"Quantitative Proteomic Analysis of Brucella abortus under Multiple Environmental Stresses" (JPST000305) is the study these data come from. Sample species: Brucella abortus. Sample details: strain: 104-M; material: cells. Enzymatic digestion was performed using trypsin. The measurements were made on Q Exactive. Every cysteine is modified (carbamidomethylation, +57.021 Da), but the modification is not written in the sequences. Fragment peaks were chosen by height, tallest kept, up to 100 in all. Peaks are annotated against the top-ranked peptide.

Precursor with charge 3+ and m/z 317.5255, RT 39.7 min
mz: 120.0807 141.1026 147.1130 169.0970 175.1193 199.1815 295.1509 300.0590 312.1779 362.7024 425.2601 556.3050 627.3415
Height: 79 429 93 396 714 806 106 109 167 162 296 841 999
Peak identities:
175.1193 → y1 +R
312.1779 → y2 +H
425.2601 → y3 +L
556.3050 → y4 +M
627.3415 → y5 +A
362.7024 → y6++ +P
295.1509 → y2-NH3
199.1815 → a2
141.1026 → internal PA-CO
169.0970 → internal PA
First choice: LLPAMLHR
Match confidence: firm, 99%
Other candidates: none in contention
Molecular formula: C43H75N13O9S; Monoisotopic mass: 949.5531 Da; Mass error: +1.6 ppm; Matched intensity: 95%; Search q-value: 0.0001; Observed mass: 949.555 Da; Order not fixed by the main ion series: none